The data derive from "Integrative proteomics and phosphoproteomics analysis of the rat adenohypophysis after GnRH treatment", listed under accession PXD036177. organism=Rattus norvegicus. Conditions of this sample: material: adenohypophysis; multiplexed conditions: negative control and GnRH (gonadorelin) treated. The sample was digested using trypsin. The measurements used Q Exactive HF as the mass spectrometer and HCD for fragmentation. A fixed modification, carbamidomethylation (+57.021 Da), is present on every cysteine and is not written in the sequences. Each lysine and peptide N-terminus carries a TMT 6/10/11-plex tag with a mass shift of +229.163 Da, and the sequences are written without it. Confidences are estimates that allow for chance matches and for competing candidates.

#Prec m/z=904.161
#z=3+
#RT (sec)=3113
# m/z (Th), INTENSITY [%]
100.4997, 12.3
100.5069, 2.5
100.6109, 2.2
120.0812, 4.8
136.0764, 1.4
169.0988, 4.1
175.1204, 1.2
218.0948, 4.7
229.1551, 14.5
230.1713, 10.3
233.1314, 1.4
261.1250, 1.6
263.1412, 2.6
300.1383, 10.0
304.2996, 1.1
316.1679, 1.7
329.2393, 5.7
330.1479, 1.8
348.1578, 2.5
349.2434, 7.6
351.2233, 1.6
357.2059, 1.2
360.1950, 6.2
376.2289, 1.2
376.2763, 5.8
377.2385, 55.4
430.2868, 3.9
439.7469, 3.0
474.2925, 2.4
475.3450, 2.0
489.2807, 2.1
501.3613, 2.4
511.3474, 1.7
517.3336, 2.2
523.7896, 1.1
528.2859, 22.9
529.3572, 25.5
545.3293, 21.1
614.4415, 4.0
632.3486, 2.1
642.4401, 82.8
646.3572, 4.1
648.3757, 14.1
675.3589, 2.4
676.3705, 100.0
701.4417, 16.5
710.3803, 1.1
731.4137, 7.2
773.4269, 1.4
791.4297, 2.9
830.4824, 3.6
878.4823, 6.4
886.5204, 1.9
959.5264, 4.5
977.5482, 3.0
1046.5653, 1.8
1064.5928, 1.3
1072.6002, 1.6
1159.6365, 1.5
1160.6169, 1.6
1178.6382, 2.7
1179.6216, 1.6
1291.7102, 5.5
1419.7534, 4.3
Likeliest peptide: DSVTVFVSNLPYSIEEPEVK
Estimated probability: 99%
Alternative assignments: none close
Mods: only the fixed ones | Molecular formula: C118[13C]8H198N24[15N]2O39 | Backbone bonds with an ion: 14 of 19 | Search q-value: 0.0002 | Source protein: Spliceosome associated factor 3, U4/U6 recycling protein (Sart3, D3ZAS8) | Residues: 718-737 | Stretches of unproven order: D1-T4, P11-Y12, P17-E18
Peak assignments:
- 376.2763: y1 +K
- 475.3450: y2 +V
- 701.4417: y4 +PE
- 351.2233: y4 2+
- 830.4824: y5 +E
- 959.5264: y6 +E
- 1072.6002: y7 +I
- 1159.6365: y8 +S
- 1419.7534: y10 +PY
- 710.3803: y10 2+
- 632.3486: b4
- 731.4137: b5 +V
- 878.4823: b6 +F
- 977.5482: b7 +V
- 1064.5928: b8 +S
- 1178.6382: b9 +N
- 1291.7102: b10 +L
- 528.2859: y7-NH3 2+
- 1046.5653: b8-H2O
- 1160.6169: b9-H2O
- 120.0812: immonium F
- 136.0764: immonium Y
- 230.1713: whole tag